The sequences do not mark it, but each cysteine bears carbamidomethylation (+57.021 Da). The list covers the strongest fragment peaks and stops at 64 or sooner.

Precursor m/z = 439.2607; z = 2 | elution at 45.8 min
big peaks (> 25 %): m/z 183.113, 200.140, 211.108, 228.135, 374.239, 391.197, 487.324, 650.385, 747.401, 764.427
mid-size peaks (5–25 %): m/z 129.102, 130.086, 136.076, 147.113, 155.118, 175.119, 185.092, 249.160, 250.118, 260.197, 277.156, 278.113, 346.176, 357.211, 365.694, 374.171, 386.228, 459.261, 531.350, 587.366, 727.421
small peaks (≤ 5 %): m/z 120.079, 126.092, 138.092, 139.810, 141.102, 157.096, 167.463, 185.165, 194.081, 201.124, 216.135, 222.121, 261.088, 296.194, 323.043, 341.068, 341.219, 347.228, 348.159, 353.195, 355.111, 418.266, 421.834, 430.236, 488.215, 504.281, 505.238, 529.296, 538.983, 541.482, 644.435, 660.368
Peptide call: INYINIK
Est. probability: 20%
Could also be: INYINLK (confidence 20%); LNYLNIK (confidence 20%); INYLNIK (confidence 20%); another sequence or form (confidence 20%)
Precursor neutral mass: 876.507 Da
Fragment assignments (best match): y1 = 147.113, y2 = 260.197, y3 = 374.239, y4 = 487.324, y5 = 650.385, y6 = 764.427, b2 = 228.135, b3 = 391.197, b4 = 504.281, y1-H2O = 129.102, y1-NH3 = 130.086, y3-NH3 = 357.211, y6-NH3 = 747.401, b2-NH3 = 211.108, b3-NH3 = 374.171, a2 = 200.140, int. YI-CO = 249.160, int. NY-CO = 250.118, int. YI = 277.156, int. NY = 278.113, int. INI = 341.219, int. NYIN = 505.238, Y immonium = 136.076

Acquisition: Sampled organism(s): Plasmodium falciparum 3D7. Sample conditions: strain: 3D7; material: schizont-stage parasites (saponin-lysed infected erythrocytes); treatment: vehicle (DMSO); time: 11 hours labelling, 34 to 45 hours post-invasion; medium: RPMI 1640 with Albumax II; extract: YnMyr-labelled proteins, neutravidin enriched. The peptides come from proteins digested with trypsin. Recorded on Q Exactive.